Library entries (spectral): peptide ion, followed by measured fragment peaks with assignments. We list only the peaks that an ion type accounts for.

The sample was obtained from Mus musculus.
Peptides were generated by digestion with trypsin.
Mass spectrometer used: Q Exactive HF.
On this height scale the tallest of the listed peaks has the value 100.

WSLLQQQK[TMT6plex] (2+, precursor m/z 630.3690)
#1 159.092/67 immonium W
#2 173.128/18 int SL-CO
#3 199.180/16 int LL-CO
#4 201.123/19 int SL
#5 227.175/7 int LL
#6 230.170/100 tag ion
#7 242.150/17 int LQ
#8 246.124/12 a2
#9 256.108/86 b2-H2O
#10 274.118/38 b2
#11 369.192/60 b3-H2O
#12 376.275/97 y1
#13 387.202/10 b3
#14 486.323/10 y2-H2O
#15 487.307/29 y2-NH3
#16 504.334/71 y2
#17 614.383/11 y3-H2O
#18 615.366/35 y3-NH3
#19 632.393/59 y3
#20 742.442/9 y4-H2O
#21 743.424/44 y4-NH3
#22 760.451/35 y4
#23 873.535/16 y5
Confidence: 0.99

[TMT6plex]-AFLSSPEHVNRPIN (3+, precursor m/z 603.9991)
#1 120.081/23 immonium F
#2 183.149/17 int PI-CO
#3 199.108/10 int PE-CO
#4 209.140/16 int HV-CO
#5 211.144/11 int PI
#6 227.102/10 int PE
#7 230.170/100 tag ion
#8 237.134/12 int HV
#9 249.098/12 int EH-H2O
#10 267.108/8 int EH
#11 273.212/10 a1
#12 301.207/43 b1
#13 343.197/10 y3
#14 370.220/11 int VNR
#15 420.280/15 a2
#16 425.238/9 y7 2+
#17 448.275/88 b2
#18 533.365/14 a3
#19 561.360/44 b3
#20 596.314/18 y5-NH3
#21 613.341/25 y5
#22 630.381/30 b4-H2O
#23 648.391/37 b4
#24 695.383/23 y6-NH3
#25 707.428/15 a5
#26 712.410/31 y6
#27 717.412/28 b5-H2O
#28 735.424/32 b5
#29 832.443/14 y7-NH3
#30 849.467/11 y7
#31 933.525/11 a7
#32 961.522/16 b7
Confidence: 0.99